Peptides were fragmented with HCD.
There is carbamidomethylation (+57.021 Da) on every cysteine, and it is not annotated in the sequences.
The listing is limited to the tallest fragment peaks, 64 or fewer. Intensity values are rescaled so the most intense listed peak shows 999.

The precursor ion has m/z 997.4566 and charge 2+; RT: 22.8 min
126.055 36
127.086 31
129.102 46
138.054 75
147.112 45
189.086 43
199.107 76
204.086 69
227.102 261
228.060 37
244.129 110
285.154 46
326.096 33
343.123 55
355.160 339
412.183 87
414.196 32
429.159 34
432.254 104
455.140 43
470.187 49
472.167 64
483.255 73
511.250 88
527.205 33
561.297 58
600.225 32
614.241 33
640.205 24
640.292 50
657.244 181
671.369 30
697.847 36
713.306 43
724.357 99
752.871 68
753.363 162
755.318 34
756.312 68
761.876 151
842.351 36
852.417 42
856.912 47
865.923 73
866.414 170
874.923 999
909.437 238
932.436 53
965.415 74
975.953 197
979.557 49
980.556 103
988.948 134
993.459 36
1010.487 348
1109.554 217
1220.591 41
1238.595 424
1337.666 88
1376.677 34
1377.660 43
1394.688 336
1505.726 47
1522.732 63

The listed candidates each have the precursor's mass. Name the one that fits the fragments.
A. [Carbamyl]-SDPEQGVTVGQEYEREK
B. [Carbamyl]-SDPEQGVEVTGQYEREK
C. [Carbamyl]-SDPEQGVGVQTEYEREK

The answer is B, [Carbamyl]-SDPEQGVEVTGQYEREK. Count the b and y ions that match: 17 for A, 21 for B and 17 for C.

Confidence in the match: 99%
Peak annotations: 129.102 (y1-H2O) | 147.112 (y1) | 199.107 (int(PE-CO)) | 227.102 (int(PE)) | 228.060 (b2-H2O) | 285.154 (int(QGV)) | 343.123 (b3) | 355.160 (int(PEQ)) | 412.183 (int(PEQG)) | 414.196 (int(EQGV)) | 432.254 (y3) | 470.187 (int(DPEQ)) | 472.167 (b4) | 511.250 (int(PEQGV)) | 561.297 (y4) | 600.225 (b5) | 640.292 (int(PEQGVE)) | 657.244 (b6) | 697.847 (y12++) | 724.357 (y5) | 752.871 (y13-H2O++) | 753.363 (y13-NH3++) | 756.312 (b7) | 761.876 (y13++) | 852.417 (y6) | 865.923 (y15-H2O++) | 866.414 (y15-NH3++) | 874.923 (y15++) | 909.437 (y7) | 932.436 (y16++) | 988.948 (precursor-NH3++) | 993.459 (y8-NH3) | 1010.487 (y8) | 1109.554 (y9) | 1220.591 (y10-H2O) | 1238.595 (y10) | 1337.666 (y11) | 1376.677 (y12-H2O) | 1377.660 (y12-NH3) | 1394.688 (y12) | 1505.726 (y13-NH3) | 1522.732 (y13)